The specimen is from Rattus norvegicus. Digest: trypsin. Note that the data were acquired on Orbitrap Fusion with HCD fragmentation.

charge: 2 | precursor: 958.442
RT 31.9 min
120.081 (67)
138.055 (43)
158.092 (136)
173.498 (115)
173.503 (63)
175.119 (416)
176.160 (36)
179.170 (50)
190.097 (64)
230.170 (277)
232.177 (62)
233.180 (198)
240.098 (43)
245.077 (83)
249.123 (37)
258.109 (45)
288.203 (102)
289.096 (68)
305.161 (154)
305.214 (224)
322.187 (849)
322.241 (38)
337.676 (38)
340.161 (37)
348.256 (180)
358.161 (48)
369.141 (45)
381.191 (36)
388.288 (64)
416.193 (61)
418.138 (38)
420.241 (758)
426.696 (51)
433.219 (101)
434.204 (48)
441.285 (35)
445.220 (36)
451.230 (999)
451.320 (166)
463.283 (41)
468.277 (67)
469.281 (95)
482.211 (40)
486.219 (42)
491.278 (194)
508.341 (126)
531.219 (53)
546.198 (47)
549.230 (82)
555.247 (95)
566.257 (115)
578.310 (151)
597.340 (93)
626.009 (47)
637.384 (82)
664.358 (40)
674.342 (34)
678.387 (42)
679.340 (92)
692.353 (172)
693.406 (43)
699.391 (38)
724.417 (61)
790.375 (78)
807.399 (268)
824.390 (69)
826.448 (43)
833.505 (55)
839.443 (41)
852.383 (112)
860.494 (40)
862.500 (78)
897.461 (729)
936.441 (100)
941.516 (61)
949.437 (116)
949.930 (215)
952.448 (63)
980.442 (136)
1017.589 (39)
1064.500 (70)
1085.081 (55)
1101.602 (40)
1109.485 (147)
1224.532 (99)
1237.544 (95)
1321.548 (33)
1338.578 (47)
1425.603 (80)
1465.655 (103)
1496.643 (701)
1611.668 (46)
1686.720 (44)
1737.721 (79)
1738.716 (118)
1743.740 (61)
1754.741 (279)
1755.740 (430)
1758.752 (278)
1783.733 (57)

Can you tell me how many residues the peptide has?
A total of 13 residues.

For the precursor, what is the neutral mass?
The expression (m/z − 1.00728) × 2 evaluates to 1914.869 Da.

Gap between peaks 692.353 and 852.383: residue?
Difference 160.030, in line with cysteine (C) with carbamidomethylation (residue mass 160.031).

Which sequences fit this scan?
(+304.21)-DASNC(+57.02)QEQLDEFR
How sure: 99%

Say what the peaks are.
y_1 +R 175.119
y_2 +F 322.187
y_3 +E 451.230
y_4 +D 566.257
y_5 +L 679.340
y_6 +Q 807.399
y_7 +E 936.441
y_8 +Q 1064.500
y_9 +C(+57.02) 1224.532
y_10 +N 1338.578
y_11 +S 1425.603
y_12 +A 1496.643
b_1 +(+304.21)-D 420.241
b_2 +A 491.278
b_3 +S 578.310
b_4 +N 692.353
b_5 +C(+57.02) 852.383
b_6 +Q 980.442
b_7 +E 1109.485
b_8 +Q 1237.544
b_10 +LD 1465.655
y_1-NH3 158.092
y_2-NH3 305.161
y_3-H2O 433.219
y_3-NH3 434.204
y_4-NH3 549.230
y_6-NH3 790.375
y_10-NH3 1321.548
b_4-H2O 674.342
a_2 463.283
a_4 664.358
a_5 824.390
a_6 952.448
p-H2O 2+ 949.437
p-NH3 2+ 949.930
int. QE-H2O 240.098
int. DE 245.077
int. QE 258.109
int. C(+57.02)Q 289.096
int. LDE 358.161
int. C(+57.02)QE 418.138
int. EQLD 486.219
int. C(+57.02)QEQ 546.198
imm. F 120.081
tag ion 305.214

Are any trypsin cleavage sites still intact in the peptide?
No, none.